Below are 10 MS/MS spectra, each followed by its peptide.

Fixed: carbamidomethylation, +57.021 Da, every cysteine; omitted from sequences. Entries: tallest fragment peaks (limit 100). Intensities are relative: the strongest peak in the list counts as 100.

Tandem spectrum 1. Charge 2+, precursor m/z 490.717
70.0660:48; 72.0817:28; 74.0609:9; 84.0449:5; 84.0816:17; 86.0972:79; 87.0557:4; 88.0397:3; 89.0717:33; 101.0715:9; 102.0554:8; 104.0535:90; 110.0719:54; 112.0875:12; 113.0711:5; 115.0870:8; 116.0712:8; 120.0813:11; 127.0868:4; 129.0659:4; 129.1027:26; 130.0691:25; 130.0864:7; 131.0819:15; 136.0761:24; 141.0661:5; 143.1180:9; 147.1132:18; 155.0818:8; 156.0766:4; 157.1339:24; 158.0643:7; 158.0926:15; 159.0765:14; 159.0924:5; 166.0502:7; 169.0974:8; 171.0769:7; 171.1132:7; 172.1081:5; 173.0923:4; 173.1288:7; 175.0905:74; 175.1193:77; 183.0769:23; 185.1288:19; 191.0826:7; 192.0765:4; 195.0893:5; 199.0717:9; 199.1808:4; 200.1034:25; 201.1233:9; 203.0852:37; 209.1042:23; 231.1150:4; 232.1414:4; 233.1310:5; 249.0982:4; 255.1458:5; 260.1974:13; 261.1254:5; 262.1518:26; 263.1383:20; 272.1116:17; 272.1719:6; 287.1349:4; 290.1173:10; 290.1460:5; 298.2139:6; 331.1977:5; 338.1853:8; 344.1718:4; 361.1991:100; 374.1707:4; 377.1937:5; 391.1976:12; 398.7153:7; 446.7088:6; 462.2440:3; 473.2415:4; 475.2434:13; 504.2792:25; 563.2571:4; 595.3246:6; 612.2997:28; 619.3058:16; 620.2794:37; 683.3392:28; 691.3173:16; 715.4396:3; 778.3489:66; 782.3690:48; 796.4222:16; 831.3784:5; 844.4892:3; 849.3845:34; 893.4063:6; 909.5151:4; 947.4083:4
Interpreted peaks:
y1 +R: 175.1193
y2 +W: 361.1991
y4 +SD: 563.2571
y5 +G: 620.2794
y6 +A: 691.3173
y7 +S: 778.3489
y8 +A: 849.3845
b2 +MA: 203.0852
b3 +S: 290.1173
y1-NH3: 158.0926
y2-NH3: 344.1718
y8-H2O: 831.3784
a2: 175.0905
ASAG internal: 287.1349
immonium D: 88.0397
immonium M: 104.0535
immonium R-NH3: 112.0875
immonium W: 159.0924
Sequences that fit:
#1 MASAGSDWR	almost certain, 99%
Share of listed intensity explained: 36%
Protein: Transglycosylase SLT domain protein (SRIMR7_14290, A0ABY3YZ50)
Location: 201-209
Order taken from the database: S6-D7

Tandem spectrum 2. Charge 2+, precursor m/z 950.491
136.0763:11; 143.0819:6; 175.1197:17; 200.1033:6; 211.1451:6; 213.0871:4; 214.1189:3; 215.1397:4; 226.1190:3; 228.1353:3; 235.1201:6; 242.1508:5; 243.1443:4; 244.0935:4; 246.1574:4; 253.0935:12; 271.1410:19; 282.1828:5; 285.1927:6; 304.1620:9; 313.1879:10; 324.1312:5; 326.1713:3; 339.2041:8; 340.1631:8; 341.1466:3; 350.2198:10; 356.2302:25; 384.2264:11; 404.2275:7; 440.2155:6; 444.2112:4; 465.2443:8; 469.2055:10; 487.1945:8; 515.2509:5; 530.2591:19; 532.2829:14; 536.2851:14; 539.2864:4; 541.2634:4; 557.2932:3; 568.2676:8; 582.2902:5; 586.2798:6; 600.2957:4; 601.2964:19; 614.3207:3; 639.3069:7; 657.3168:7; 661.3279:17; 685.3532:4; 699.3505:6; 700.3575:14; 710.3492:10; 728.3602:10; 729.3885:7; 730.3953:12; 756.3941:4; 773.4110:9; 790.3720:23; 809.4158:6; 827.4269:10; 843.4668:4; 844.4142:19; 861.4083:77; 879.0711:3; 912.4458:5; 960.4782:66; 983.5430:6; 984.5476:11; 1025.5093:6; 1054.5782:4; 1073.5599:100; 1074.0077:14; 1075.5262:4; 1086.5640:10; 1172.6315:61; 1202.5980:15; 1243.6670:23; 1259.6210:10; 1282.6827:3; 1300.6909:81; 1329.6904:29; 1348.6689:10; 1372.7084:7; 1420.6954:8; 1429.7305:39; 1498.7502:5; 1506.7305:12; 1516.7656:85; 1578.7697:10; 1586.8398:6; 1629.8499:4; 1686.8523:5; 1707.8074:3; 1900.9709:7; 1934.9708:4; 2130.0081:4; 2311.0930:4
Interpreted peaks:
y1 +R: 175.1197
y2 +A: 246.1574
y4 +SA: 404.2275
y5 +Q: 532.2829
y6 +E: 661.3279
y7 +E: 790.3720
y8 +A: 861.4083
y9 +V: 960.4782
y10 +L: 1073.5599
y11 +V: 1172.6315
y12 +A: 1243.6670
y13 +G: 1300.6909
y14 +E: 1429.7305
y15 +S: 1516.7656
y16 +L: 1629.8499
b2 +AA: 143.0819
b3 +A: 214.1189
b4 +G: 271.1410
b5 +L: 384.2264
b7 +SE: 600.2957
b8 +G: 657.3168
b9 +A: 728.3602
b10 +V: 827.4269
y13-H2O: 1282.6827
y15-H2O: 1498.7502
b7-H2O: 582.2902
b8-H2O: 639.3069
b9-H2O: 710.3492
b10-H2O: 809.4158
a4: 243.1443
a5: 356.2302
AAG internal: 200.1033
GAV internal: 228.1353
AGL internal: 242.1508
AAGL internal: 313.1879
Sequences that fit:
#1 AAAGLSEGAVLVAEEQSAAR	almost certain, 99%
Share of listed intensity explained: 61%
Protein: biotin--[biotin carboxyl-carrier protein] ligase (birA3, A0ABY3Z4K1)
Location: 66-85
Order taken from the database: S17-A18

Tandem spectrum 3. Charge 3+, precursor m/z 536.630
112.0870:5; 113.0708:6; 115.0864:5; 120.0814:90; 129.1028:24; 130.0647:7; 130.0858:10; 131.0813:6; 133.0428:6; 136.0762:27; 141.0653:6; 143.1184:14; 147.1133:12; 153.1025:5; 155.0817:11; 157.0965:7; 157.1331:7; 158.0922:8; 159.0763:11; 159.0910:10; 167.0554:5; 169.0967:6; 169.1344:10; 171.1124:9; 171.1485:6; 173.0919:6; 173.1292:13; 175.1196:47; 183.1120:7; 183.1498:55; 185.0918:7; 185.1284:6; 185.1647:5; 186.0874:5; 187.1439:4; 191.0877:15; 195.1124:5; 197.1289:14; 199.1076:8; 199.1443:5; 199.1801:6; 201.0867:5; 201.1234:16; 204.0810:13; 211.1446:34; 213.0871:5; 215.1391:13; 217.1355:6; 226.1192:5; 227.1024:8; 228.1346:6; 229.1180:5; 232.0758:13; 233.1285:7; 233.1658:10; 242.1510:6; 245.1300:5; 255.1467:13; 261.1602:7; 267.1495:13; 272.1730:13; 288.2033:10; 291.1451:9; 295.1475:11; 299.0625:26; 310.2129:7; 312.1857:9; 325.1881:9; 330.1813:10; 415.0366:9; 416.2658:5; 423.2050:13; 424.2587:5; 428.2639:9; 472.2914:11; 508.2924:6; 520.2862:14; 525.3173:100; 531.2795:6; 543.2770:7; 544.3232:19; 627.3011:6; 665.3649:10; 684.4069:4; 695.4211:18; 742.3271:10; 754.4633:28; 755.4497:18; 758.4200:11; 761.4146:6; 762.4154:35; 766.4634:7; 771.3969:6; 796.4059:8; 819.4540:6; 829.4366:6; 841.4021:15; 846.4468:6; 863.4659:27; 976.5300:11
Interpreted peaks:
y1 +R: 175.1196
y2 +P: 272.1730
y4 +GV: 428.2639
y5 +P: 525.3173
y7 +GL: 695.4211
y8 +A: 766.4634
b2 +SA: 159.0763
b6: 543.2770
b8 +VE: 771.3969
y1-NH3: 158.0922
y2-NH3: 255.1467
y5-NH3: 508.2924
b2-H2O: 141.0653
b4-H2O: 325.1881
a2: 131.0813
AGL internal: 242.1510
immonium R-NH3: 112.0870
Sequences that fit:
#1 SAIAEAVEAAGLPGVPR	almost certain, 99%
Share of listed intensity explained: 22%
Protein: 3-oxoacyl-[acyl-carrier-protein] synthase 2 (fabF3, A0ABY3Z150)
Location: 80-96
Order taken from the database: S1-A2, I3-A6, V7-E8, G11-L12, G14-V15

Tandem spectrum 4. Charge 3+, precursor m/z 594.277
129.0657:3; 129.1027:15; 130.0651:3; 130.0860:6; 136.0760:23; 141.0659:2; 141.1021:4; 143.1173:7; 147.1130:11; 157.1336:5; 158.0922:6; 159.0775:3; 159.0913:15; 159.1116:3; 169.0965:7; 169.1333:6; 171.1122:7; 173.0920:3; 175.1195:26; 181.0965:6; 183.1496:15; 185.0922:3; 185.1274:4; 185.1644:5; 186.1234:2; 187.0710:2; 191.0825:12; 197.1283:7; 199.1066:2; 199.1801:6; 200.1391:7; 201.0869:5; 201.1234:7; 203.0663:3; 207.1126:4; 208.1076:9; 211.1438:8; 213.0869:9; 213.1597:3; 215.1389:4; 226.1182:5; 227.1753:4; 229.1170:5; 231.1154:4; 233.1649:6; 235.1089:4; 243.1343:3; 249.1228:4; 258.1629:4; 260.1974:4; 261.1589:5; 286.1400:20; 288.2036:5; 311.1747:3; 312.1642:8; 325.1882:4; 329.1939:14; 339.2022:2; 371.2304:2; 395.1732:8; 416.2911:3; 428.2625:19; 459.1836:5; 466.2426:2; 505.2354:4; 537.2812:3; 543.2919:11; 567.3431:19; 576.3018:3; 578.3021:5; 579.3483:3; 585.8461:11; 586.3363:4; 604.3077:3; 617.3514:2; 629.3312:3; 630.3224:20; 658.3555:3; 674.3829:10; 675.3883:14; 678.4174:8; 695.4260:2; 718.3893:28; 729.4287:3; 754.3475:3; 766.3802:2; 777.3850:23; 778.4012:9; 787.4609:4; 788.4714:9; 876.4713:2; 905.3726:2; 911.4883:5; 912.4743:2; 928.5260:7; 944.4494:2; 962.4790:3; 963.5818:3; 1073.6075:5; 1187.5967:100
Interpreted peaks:
y1 +R: 175.1195
y3 +PG: 329.1939
y4 +V: 428.2625
y5 +D: 543.2919
y6 +S: 630.3224
y7 +F: 777.3850
y8 +V: 876.4713
b4: 459.1836
b8: 905.3726
y1-NH3: 158.0922
y3-NH3: 312.1642
Sequences that fit:
#1 TNDQMSDLVFSDVPGR	almost certain, 99%
Share of listed intensity explained: 18%
Protein: cAMP receptor protein (crp5, A0ABY3Z127)
Location: 134-149
Order taken from the database: T1-Q4, M5-L8, P14-G15

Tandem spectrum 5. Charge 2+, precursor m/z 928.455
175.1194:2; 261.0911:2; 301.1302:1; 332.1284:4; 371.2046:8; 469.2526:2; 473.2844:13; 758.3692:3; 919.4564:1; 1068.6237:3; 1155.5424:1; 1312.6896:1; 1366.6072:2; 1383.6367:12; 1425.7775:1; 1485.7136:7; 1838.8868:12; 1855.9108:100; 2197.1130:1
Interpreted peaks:
y1 +R: 175.1194
y5: 473.2844
y14: 1485.7136
b3 +RVD: 371.2046
b12: 1383.6367
b12-NH3: 1366.6072
precursor-H2O(2+): 919.4564
precursor: 1855.9108
Sequences that fit:
#1 RVDWSGYGSFIDIGGAR	highly likely, 90%
Share of listed intensity explained: 82%
Protein: Demethylspheroidene O-methyltransferase (crtF1, A0ABY3YU44)
Location: 169-185
Order taken from the database: R1-D3, W4-D12, I13-A16

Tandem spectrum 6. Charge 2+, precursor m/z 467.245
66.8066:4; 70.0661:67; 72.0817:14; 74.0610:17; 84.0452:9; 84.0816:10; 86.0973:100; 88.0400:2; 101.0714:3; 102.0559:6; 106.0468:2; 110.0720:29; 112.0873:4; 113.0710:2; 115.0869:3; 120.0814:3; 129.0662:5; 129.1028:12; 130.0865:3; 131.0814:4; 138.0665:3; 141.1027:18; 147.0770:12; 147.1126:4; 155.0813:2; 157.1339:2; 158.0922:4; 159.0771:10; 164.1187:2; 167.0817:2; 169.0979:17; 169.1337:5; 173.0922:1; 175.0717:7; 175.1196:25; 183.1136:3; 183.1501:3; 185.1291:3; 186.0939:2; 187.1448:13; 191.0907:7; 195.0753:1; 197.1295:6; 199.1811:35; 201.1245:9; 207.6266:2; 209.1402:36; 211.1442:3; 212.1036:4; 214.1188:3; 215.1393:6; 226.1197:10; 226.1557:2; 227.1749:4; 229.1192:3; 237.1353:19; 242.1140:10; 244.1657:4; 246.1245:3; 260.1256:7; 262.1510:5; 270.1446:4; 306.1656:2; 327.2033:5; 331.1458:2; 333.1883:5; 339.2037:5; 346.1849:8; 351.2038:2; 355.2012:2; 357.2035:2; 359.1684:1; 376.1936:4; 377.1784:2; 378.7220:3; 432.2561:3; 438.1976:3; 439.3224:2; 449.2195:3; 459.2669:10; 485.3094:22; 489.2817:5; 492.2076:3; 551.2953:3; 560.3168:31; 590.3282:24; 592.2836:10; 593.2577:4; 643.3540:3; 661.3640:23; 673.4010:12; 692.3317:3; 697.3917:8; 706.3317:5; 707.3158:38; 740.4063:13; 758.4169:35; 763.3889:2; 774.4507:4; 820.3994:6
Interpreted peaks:
y1 +R: 175.1196
y2 +S: 262.1510
y3 +A: 333.1883
y4 +V: 432.2561
y5 +C: 592.2836
y6 +D: 707.3158
y7 +I: 820.3994
b2 +LI: 227.1749
y1-NH3: 158.0922
y4-H2O(2+): 207.6266
a2: 199.1811
CVA internal: 331.1458
immonium V: 72.0817
immonium L/I: 86.0973
immonium D: 88.0400
immonium R-NH3: 112.0873
Sequences that fit:
#1 LIDCVASR	almost certain, 99%
Share of listed intensity explained: 28%
Protein: Cholestanetriol 26-monooxygenase (vdh1, A0ABY3YRP2)
Location: 152-159
Order taken from the database: none

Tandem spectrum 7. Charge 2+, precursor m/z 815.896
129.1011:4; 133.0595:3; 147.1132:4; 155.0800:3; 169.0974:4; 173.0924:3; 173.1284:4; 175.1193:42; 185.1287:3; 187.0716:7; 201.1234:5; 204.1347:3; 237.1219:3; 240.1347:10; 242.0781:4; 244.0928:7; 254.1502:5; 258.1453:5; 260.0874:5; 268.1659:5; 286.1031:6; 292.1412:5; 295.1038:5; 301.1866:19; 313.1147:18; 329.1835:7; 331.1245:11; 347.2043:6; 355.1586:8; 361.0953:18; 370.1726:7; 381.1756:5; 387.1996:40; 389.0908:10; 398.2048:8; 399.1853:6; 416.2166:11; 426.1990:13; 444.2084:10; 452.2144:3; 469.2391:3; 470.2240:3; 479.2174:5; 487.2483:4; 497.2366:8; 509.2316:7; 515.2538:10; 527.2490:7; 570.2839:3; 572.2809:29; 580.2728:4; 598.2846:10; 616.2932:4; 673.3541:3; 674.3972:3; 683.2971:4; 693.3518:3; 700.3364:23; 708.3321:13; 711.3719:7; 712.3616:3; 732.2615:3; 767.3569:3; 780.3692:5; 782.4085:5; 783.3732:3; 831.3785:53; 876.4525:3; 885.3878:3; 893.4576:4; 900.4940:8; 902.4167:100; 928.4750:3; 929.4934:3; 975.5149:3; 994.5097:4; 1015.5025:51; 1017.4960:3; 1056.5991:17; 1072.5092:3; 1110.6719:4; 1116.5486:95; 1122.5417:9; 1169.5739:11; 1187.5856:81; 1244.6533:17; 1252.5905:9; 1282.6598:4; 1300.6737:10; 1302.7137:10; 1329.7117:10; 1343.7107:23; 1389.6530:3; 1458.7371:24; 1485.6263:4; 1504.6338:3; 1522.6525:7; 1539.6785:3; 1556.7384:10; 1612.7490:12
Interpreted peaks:
y1 +R: 175.1193
y3 +PD: 387.1996
y5 +GQ: 572.2809
y6 +Q: 700.3364
y7 +M: 831.3785
y8 +A: 902.4167
y9 +L: 1015.5025
y11 +AT: 1187.5856
y12 +L: 1300.6737
y15(2+) +DGS: 780.3692
b2 +AD: 187.0716
b3 +G: 244.0928
b4 +S: 331.1245
b5 +L: 444.2084
b6 +A: 515.2538
b7 +T: 616.2932
b12: 1116.5486
y3-NH3: 370.1726
y8-NH3: 885.3878
y11-H2O: 1169.5739
y12-H2O: 1282.6598
b4-H2O: 313.1147
b5-H2O: 426.1990
b6-H2O: 497.2366
b7-H2O: 598.2846
b8-H2O: 711.3719
b9-H2O: 782.4085
a5: 416.2166
a6: 487.2483
AT-H2O internal: 155.0800
AT internal: 173.0924
SL-CO internal: 173.1284
LA internal: 185.1287
SL internal: 201.1234
GSL-H2O internal: 240.1347
DGS-H2O internal: 242.0781
GSL internal: 258.1453
DGS internal: 260.0874
GSLA internal: 329.1835
Sequences that fit:
#1 ADGSLATLAMQGQPDR	almost certain, 99%
Share of listed intensity explained: 65%
Protein: Glucose-6-phosphate dehydrogenase subunit (SRIMR7_31465, A0ABY3Z8Q1)
Location: 254-269
Order taken from the database: P14-D15

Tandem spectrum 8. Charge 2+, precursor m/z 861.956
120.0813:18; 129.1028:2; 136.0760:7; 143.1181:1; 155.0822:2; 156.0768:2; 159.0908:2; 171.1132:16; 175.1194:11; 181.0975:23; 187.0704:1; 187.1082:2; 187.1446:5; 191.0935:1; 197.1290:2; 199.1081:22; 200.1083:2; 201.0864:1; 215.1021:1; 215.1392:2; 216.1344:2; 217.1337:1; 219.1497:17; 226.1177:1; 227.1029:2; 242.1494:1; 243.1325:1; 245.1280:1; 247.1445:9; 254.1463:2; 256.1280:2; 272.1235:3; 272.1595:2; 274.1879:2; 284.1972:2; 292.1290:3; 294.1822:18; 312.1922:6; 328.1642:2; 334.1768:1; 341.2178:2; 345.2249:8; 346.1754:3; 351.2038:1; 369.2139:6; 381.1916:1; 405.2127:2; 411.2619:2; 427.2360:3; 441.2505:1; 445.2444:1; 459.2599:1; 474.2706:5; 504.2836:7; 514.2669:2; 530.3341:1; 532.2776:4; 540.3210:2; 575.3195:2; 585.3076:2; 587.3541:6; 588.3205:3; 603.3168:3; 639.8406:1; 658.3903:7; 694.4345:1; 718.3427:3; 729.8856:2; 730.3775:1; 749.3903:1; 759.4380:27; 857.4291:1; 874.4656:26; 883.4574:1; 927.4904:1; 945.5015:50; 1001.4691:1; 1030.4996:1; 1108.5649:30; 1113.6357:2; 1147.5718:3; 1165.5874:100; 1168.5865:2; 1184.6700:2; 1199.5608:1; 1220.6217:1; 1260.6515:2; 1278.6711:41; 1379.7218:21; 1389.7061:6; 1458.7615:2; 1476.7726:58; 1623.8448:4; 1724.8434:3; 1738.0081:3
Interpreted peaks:
y1 +R: 175.1194
y2 +V: 274.1879
y3 +A: 345.2249
y4 +E: 474.2706
y5 +L: 587.3541
y6 +A: 658.3903
y7 +T: 759.4380
y8 +D: 874.4656
y9 +A: 945.5015
y10 +Y: 1108.5649
y11 +G: 1165.5874
y12 +L: 1278.6711
y12(2+): 639.8406
y13 +T: 1379.7218
y14 +P: 1476.7726
y15 +F: 1623.8448
b2 +VF: 247.1445
b4 +PT: 445.2444
y9-H2O: 927.4904
y11-H2O: 1147.5718
y12-H2O: 1260.6515
y14-H2O: 1458.7615
y14-H2O(2+): 729.8856
y14-NH3(2+): 730.3775
b4-H2O: 427.2360
b5-H2O: 540.3210
a2: 219.1497
LG-CO internal: 143.1181
LG internal: 171.1132
PT-H2O internal: 181.0975
AD internal: 187.0704
TL-CO internal: 187.1446
TL-H2O internal: 197.1290
PT internal: 199.1081
EA internal: 201.0864
TL internal: 215.1392
FP-CO internal: 217.1337
LE internal: 243.1325
FP internal: 245.1280
TLG internal: 272.1595
GYA internal: 292.1290
PTL-H2O internal: 294.1822
PTL internal: 312.1922
FPT-H2O internal: 328.1642
LGY internal: 334.1768
FPT internal: 346.1754
PTLG internal: 369.2139
LGYA internal: 405.2127
FPTL internal: 459.2599
PTLGY internal: 532.2776
PTLGYA internal: 603.3168
immonium F: 120.0813
immonium Y: 136.0760
Sequences that fit:
#1 VFPTLGYADTALEAVR	almost certain, 99%
Share of listed intensity explained: 87%
Protein: UDP-glucose 6-dehydrogenase (ywqF2, A0ABY3Z6M9)
Location: 373-388
Order taken from the database: none

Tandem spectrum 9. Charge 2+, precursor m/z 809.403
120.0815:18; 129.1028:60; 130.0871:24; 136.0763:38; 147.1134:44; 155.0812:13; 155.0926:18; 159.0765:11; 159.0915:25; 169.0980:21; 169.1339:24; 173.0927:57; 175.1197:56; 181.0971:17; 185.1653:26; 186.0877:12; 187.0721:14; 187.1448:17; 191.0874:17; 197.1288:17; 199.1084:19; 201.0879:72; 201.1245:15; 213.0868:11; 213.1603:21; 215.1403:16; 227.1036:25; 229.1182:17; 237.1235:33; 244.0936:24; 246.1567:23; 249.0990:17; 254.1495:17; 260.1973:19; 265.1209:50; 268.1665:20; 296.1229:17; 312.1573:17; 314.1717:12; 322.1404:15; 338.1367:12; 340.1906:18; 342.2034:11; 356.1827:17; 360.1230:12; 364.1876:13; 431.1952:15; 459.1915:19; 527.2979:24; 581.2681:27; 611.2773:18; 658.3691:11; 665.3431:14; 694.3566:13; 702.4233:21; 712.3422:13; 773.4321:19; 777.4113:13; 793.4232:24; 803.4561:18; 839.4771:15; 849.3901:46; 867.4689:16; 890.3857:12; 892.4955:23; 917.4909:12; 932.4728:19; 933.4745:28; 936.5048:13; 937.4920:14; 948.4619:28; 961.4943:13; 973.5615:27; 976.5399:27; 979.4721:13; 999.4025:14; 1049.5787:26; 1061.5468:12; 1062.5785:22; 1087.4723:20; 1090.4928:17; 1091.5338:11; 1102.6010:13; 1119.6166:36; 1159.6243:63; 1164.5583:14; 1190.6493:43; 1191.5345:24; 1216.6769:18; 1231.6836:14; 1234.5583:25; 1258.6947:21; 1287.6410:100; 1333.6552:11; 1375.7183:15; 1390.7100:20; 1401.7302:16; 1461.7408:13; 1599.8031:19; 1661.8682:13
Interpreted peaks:
y1 +K: 147.1134
y2 +L: 260.1973
y7: 803.4561
y9 +GL: 973.5615
y10 +E: 1102.6010
y11 +G: 1159.6243
y12 +V: 1258.6947
b3 +M(+15.99)PD: 360.1230
b4 +V: 459.1915
y1-H2O: 129.1028
y1-NH3: 130.0871
b2-CH4SO: 181.0971
b3-CH4SO: 296.1229
a4: 431.1952
precursor-CH4SO(2+): 777.4113
Sequences that fit:
#1 M(+15.99)PDVGEGLTEAEILK	highly likely, 90%
Share of listed intensity explained: 17%
Protein: Dihydrolipoamide acetyltransferase component of pyruvate dehydrogenase complex (pdhC, A0ABY3Z3B4)
Location: 13-27
Order taken from the database: M1-D3, G7-L8, T9-I13

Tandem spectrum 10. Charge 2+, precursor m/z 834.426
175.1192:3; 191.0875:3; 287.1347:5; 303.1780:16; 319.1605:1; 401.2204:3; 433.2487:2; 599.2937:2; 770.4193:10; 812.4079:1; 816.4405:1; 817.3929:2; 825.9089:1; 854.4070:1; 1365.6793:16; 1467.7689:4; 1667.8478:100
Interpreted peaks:
y1 +R: 175.1192
y2 +Q: 303.1780
y7: 854.4070
y13: 1467.7689
b13: 1365.6793
precursor-NH3(2+): 825.9089
precursor: 1667.8478
Sequences that fit:
#1 AEGVVTTRPNPQDQR	highly likely, 90%
Share of listed intensity explained: 82%
Protein: HTH-type transcriptional repressor NicR (nicR2, A0ABY3YTJ5)
Location: 81-95
Order taken from the database: A1-E2, G3-R8, P9-D13

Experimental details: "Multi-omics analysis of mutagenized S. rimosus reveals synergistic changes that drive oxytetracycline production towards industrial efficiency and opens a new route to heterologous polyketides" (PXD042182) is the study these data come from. The sample derives from Streptomyces rimosus subsp. rimosus. Multi-omics comparison of wild-type Streptomyces rimosus with a classical-mutagenesis oxytetracycline hyperproducer, and a derivative in which the oxytetracycline cluster was deleted, grown in mannitol minimal medium. Label-free proteomes were taken during the oxytetracycline production phase (24 h) in biological triplicates. The runs here are MaxQuant peak-list partitions that each contain spectra from all samples. Protease for the digest: trypsin. Data acquired on Q Exactive HF. Multiply charged fragments may be listed at their singly charged m/z, since the data were charge-deconvoluted.